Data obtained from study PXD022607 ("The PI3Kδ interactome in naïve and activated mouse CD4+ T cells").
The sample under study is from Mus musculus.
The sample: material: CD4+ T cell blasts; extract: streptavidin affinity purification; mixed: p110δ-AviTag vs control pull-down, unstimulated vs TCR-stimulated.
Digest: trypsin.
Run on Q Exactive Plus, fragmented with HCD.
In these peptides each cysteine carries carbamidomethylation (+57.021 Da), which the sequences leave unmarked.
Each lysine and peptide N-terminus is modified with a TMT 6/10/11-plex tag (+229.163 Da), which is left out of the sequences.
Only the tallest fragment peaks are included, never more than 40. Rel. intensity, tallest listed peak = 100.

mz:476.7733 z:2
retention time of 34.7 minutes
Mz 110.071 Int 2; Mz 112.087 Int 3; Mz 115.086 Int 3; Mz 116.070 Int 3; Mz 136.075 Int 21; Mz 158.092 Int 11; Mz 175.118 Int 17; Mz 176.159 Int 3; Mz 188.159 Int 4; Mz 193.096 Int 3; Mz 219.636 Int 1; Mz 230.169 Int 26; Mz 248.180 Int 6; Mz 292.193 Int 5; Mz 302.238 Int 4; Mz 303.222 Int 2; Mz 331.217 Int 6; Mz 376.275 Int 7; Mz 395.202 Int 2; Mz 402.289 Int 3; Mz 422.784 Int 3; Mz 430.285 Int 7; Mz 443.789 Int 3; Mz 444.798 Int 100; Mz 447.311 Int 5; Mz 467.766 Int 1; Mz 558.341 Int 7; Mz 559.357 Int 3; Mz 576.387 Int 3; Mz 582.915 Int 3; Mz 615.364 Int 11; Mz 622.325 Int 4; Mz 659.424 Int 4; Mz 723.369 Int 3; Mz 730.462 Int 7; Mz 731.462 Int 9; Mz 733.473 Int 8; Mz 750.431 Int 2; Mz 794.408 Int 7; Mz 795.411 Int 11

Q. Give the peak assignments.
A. 175.12: y1 +R, 395.20: y3 +YG, 622.33: y6 +VAG, 331.22: b1 +T, 430.29: b2 +V, 558.34: b4 +AG, 158.09: y1-NH3, 303.22: a1, 402.29: a2, 467.77: p-H2O^2, 112.09: imm R-NH3, 136.08: imm Y, 230.17: cleaved tag

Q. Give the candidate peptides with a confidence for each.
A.
#1 TVAGYGR | probable, 85%